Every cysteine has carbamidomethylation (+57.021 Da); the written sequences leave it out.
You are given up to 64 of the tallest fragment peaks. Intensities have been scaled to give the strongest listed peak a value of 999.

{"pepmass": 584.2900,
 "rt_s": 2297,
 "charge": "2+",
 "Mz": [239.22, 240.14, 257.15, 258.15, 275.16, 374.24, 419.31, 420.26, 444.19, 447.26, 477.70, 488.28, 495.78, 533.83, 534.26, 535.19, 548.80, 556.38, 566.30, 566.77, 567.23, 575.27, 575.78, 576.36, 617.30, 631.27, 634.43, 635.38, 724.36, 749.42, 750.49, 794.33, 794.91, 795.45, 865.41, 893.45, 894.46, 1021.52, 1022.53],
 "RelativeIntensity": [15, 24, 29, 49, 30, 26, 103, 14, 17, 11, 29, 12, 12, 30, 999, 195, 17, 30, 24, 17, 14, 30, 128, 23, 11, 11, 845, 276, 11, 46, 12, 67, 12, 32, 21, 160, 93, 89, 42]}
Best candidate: RFDDPYVQK (confidence 99%)
Elemental formula: C53H78N14O16; Precursor mass error: -5.6 ppm; Backbone bonds with an ion: 6 of 8; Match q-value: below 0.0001; Protein match: Uncharacterized protein (AB1Y20_008912, A0AB34K312); Residues: 114-122; Protein's organism: Prymnesium parvum
Peak annotations: 257.15 y2-H2O, 258.15 y2-NH3, 275.16 y2, 374.24 y3, 419.31 b3, 420.26 b3 isotope, 534.26 b4, 535.19 b4 isotope, 575.27 precursor-H2O++, 631.27 b5, 634.43 y5, 635.38 y5 isotope, 749.42 y6, 750.49 y6 isotope, 794.33 b6, 865.41 a7, 893.45 b7, 894.46 b7 isotope, 1021.52 b8, 1022.53 b8 isotope

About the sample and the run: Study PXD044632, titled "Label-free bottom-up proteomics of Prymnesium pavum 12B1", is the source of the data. The material is from Prymnesium parvum. Experimental condition: strain: 12B1; material: lyophilized cell pellet; extract: tryptic peptides (urea/SDS lysate). Protease for the digest: trypsin. Acquisition details: instrument Orbitrap Fusion, fragmentation CID. Fragments were measured at unit resolution, so match them within 0.5 m/z.